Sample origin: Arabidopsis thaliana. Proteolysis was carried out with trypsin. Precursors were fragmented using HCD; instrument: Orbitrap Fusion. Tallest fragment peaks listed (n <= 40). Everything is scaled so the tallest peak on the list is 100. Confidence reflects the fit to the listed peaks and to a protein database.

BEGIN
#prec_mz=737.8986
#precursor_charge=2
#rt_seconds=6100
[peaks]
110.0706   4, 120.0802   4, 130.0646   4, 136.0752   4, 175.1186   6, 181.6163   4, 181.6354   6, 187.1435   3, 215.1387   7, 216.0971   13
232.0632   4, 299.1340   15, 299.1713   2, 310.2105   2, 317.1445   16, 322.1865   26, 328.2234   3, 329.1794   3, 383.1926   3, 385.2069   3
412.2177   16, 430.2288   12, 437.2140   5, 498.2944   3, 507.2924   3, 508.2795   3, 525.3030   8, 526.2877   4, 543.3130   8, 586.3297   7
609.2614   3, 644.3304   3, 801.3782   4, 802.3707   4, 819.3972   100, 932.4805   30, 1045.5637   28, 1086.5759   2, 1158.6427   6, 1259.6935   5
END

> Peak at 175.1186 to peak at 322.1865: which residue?
Here the gap is 147.0679, a match for phenylalanine (F) with its residue mass of 147.0684.

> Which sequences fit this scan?
TNTLLIPLGDDFR
How sure: almost certain

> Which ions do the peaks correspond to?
[(819.3972, "y7"), (932.4805, "y8"), (1045.5637, "y9"), (322.1865, "y2"), (412.2177, "b4-H2O"), (317.1445, "b3"), (299.1340, "b3-H2O"), (216.0971, "b2"), (430.2288, "b4"), (525.3030, "b5-H2O"), (543.3130, "b5"), (215.1387, "internal-TL"), (1158.6427, "y10"), (175.1186, "y1"), (437.2140, "y3"), (1259.6935, "y11"), (526.2877, "b5-NH3"), (802.3707, "y7-NH3"), (120.0802, "immonium F"), (328.2234, "internal-TLL"), (609.2614, "y5"), (329.1794, "internal-NTL"), (383.1926, "internal-PLGD"), (187.1435, "internal-TL-CO"), (310.2105, "internal-TLL-H2O")]

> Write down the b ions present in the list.
b2, b3, b4 and b5.

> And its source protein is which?
Alpha-mannosidase 2 (GMII, Q9LFR0), residues 404 to 416 (not unique: other genes encoding it, 4).